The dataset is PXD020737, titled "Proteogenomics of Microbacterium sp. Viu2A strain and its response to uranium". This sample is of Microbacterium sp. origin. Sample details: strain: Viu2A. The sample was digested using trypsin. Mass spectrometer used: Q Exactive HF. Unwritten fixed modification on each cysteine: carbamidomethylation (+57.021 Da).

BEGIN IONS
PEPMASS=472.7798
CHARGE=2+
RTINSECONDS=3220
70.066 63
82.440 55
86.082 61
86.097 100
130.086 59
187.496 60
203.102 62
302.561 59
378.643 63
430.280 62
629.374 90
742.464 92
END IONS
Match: TTLAQAIAR (prob. 0.90)
Elemental formula: C40H73N13O13
Intensity explained: 49%
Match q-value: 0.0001
Order not fixed by the main ion series: A4-Q5, A6-R9
Ions assigned: Imm-L/I = 86.097, b2 = 203.102, y4 = 430.280, y6 = 629.374, y7 = 742.464